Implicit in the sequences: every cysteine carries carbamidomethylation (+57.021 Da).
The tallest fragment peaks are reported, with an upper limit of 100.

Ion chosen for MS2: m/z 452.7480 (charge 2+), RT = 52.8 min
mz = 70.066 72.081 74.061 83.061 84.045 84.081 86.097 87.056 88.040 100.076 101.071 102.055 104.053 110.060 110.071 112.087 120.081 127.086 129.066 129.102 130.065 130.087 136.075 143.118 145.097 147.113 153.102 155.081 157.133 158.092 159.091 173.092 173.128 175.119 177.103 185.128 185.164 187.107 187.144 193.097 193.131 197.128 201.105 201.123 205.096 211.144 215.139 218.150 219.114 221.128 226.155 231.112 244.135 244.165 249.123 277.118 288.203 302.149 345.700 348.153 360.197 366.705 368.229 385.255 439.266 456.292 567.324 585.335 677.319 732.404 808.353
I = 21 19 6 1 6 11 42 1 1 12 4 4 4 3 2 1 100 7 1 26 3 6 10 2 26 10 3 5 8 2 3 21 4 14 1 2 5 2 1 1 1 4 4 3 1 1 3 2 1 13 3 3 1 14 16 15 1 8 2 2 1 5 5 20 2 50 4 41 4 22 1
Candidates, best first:
#1 ATFEAPLR [0.99]
PTMs: none; Explained intensity: 69%; Measured neutral mass: 903.481 Da; Stretches of unproven order: A1-T2
Peak identities:
| m/z | ion |
|---|---|
| 120.081 | imm. F |
| 456.292 | y4 |
| 86.097 | imm. L/I |
| 585.335 | y5 |
| 145.097 | a2 |
| 732.404 | y6 |
| 173.092 | b2 |
| 70.066 | imm. P |
| 385.255 | y3 |
| 249.123 | int TF |
| 277.118 | int FE |
| 175.119 | y1 |
| 221.128 | int TF-CO |
| 302.149 | b3-H2O |
| 74.061 | imm. T |
| 84.045 | imm. E-H2O |
| 368.229 | y3-NH3 |
| 366.705 | y6++ |
| 155.081 | b2-H2O |
| 102.055 | imm. E |
| 567.324 | y5-H2O |
| 231.112 | int TF-H2O |
| 348.153 | int FEA |
| 158.092 | y1-NH3 |
| 439.266 | y4-NH3 |
| 112.087 | imm. R-NH3 |
| 211.144 | int PL |
| 288.203 | y2 |

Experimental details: The proteins underwent trypsin digestion.